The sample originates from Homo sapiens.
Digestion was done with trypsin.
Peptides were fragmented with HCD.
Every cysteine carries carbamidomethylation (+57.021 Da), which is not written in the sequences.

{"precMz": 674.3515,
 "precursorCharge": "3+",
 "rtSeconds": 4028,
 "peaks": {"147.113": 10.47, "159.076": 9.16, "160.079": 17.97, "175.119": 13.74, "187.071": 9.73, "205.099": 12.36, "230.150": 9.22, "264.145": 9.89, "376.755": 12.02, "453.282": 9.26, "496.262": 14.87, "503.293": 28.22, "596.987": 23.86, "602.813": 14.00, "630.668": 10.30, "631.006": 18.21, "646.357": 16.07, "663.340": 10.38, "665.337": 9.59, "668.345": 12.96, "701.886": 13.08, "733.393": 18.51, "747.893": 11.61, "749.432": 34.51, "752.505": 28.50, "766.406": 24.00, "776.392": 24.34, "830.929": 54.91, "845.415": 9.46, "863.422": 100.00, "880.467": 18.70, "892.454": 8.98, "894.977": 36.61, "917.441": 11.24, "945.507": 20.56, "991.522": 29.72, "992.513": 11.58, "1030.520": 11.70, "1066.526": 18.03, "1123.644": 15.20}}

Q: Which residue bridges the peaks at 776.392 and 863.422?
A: For a gap of 87.030, the match is serine (S), with residue mass 87.032.

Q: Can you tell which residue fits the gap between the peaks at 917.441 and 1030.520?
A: The match is leucine or isoleucine (L/I): gap 113.079, residue mass 113.084.

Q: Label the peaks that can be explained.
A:
159.076 → internal TG
175.119 → y1
205.099 → a2
230.150 → internal TK
496.262 → y10++
503.293 → y5
596.987 → y17+++
630.668 → y18+++
631.006 → y18+++ isotope
665.337 → b12-NH3++
668.345 → precursor-H2O+++
701.886 → y14++
766.406 → y15++
776.392 → y8
830.929 → y16++
845.415 → y9-H2O
863.422 → y9
894.977 → y17++
917.441 → b8
945.507 → y18++
991.522 → y10
1030.520 → b9

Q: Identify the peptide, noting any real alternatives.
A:
  MTKEELNALKSTGDGTLGR, 0.99